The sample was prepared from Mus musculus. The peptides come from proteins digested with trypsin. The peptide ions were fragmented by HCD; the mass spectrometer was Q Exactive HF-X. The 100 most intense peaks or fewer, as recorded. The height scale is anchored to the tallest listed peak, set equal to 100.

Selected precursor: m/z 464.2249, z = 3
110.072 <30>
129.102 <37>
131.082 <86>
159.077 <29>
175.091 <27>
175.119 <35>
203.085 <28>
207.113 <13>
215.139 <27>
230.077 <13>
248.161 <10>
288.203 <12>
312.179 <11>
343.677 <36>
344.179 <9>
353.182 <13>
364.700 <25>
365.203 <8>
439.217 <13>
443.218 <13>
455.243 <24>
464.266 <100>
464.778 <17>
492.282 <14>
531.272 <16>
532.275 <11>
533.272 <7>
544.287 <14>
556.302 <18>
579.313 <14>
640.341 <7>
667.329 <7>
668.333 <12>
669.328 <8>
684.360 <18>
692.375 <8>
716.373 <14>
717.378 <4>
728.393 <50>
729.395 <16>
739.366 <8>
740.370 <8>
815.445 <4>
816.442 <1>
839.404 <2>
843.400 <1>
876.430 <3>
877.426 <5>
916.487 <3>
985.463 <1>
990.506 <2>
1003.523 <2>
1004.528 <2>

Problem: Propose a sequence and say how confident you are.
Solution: SANDSTVHSPFTK (prob. 99%)

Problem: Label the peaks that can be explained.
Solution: 110.072 -> Imm-H, 129.102 -> y1-H2O, 131.082 -> a2, 159.077 -> b2, 248.161 -> y2, 492.282 -> y4, 579.313 -> y5, 716.373 -> y6, 717.378 -> y6+i, 815.445 -> y7, 816.442 -> y7+i, 916.487 -> y8, 1003.523 -> y9, 1004.528 -> y9+i
Looks chimeric with: AMVPLHAHPAGMR (3+, m/z 463.24): 175.119 -> y1, 203.085 -> b2, 531.272 -> y5, 668.333 -> y6, 739.366 -> y7, 876.430 -> y8